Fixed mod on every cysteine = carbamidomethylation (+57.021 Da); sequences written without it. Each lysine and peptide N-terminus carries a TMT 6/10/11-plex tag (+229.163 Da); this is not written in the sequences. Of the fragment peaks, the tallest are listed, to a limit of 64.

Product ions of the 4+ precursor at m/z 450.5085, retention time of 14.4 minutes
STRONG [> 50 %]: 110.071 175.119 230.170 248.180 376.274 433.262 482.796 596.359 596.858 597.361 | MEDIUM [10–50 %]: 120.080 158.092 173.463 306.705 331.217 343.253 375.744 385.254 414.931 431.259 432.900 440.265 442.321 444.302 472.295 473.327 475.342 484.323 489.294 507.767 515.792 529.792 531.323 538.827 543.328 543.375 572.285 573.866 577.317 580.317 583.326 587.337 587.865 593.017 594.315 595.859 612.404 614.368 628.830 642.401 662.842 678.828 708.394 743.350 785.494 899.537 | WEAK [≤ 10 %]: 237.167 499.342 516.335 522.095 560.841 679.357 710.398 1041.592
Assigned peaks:
- y1 +K, 376.274
- y2 +V, 475.342
- y3 +H, 612.404
- y3++, 306.705
- y6++ +NHE[+21.9819], 507.767
- y7++ +E, 572.285
- y8++ +L, 628.830
- y9++ +T, 679.357
- b1 +I, 343.253
- b2 +V, 442.321
- b5 +TLE, 785.494
- b6 +N, 899.537
- b8++ +HE[+21.9819], 594.315
- b9++ +H, 662.842
- H immonium, 110.071
- tag ion, 230.170
ID: IVTLENHEHVK and a sodium ion in place of a proton (+21.982 Da), position not fixed by the fragments - fairly high, 90%
From protein: Inhibitor I9 domain-containing protein (CTHT_0030080, G0S3P0); Observed mass: 1798.005 Da

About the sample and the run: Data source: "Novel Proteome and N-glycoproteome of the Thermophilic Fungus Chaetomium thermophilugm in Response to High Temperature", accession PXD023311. Sample organism: Thermochaetoides thermophila. Experimental condition: strain: CGMCC 3.17990; material: mycelium; medium: CCM medium; time: 3 days growth; temperature: 30, 50 and 55 °C mixed in one TMT set; fraction: 18. Digestion: trypsin. Tandem mass spectra were obtained on Q Exactive Plus by means of HCD fragmentation.